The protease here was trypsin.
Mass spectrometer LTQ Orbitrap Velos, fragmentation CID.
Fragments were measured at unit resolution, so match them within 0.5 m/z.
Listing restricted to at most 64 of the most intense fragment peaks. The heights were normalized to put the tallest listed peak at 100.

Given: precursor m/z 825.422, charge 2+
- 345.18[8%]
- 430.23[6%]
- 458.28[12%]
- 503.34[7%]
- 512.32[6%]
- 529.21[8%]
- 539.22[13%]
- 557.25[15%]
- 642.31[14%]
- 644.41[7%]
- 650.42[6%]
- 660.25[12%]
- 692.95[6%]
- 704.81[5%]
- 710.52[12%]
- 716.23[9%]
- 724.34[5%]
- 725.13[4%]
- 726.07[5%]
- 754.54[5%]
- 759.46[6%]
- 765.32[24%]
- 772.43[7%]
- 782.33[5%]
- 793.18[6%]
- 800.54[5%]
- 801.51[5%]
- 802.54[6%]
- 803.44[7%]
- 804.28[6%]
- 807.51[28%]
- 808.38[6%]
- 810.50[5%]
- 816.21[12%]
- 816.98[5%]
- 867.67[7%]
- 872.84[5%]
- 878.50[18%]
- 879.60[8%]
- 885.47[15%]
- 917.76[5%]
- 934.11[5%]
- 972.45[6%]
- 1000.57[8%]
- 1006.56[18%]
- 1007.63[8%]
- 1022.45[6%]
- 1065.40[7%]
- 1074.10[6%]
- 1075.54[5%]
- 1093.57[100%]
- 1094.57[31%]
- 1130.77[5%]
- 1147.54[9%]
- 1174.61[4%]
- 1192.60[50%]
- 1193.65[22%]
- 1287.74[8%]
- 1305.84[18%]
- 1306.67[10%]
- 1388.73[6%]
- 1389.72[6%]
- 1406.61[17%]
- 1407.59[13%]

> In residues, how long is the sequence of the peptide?
Length: 16 residues.

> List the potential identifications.
#1 TGGEIVSQLDFSATPK: 0.99

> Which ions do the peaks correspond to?
a5 at 430.23; b5 at 458.28; y5 at 503.34; a6 at 529.21; b6-H2O at 539.22; b6 at 557.25; b7 at 644.41; y6 at 650.42; y7 at 765.32; b8 at 772.43; p-H2O++ at 816.21; y8 at 878.50; y8 13C at 879.60; b9 at 885.47; b10 at 1000.57; y9 at 1006.56; y9 13C at 1007.63; y10-H2O at 1075.54; y10 at 1093.57; y10 13C at 1094.57; b11 at 1147.54; y11-H2O at 1174.61; y11 at 1192.60; y11 13C at 1193.65; y12-H2O at 1287.74; y12 at 1305.84; y12 13C at 1306.67; b14-H2O at 1388.73; b14 at 1406.61; b14 13C at 1407.59